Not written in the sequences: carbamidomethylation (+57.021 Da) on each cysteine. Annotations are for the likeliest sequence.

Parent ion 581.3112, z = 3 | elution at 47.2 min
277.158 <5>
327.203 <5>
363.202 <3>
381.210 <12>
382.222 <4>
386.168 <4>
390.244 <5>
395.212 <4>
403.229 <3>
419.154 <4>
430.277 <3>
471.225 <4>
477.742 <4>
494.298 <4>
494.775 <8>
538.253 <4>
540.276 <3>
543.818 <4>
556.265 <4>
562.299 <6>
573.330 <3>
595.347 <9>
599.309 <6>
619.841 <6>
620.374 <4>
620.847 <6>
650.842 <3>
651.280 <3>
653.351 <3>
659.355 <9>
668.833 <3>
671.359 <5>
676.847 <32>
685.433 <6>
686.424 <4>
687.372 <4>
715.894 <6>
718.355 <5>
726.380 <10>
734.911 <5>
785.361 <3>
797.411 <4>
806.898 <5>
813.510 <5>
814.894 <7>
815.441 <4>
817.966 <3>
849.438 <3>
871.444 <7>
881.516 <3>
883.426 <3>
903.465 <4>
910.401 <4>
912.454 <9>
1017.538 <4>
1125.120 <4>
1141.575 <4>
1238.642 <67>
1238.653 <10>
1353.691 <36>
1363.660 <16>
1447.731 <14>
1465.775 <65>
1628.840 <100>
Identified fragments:
381.210 → y3
494.298 → y4
595.347 → y5
726.380 → y6
797.411 → y7
912.454 → y8
1141.575 → y10
1238.642 → y11
676.847 → y12++
1465.775 → y13
1628.840 → y14
277.158 → b2
390.244 → b3
363.202 → y3-H2O
562.299 → y10-H2O++
327.203 → int PTK
Ranking:
* IYLNPTKDAMTIFSK	99%
Modified residues: none
Chemical formula: C80H128N18O23S
Theoretical neutral mass: 1740.9120 Da
Intensity explained: 56%
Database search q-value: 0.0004
Source protein: T9SS C-terminal target domain-containing protein (D1632_13610, A0A3M7L9H3)
Observed mass: 1740.912 Da
Termini: one end was not made by the enzyme
Stretches of unproven order: T6-K7, F13-K15

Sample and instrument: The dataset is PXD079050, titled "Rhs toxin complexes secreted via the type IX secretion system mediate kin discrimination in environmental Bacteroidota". Organism of origin: Chryseobacterium nematophagum. Sample conditions: material: culture supernatant (secreted proteins); genotype: wild type; time: overnight culture; extract: TCA precipitation. Protein cleavage by trypsin. Mass spectrometer used: timsTOF HT.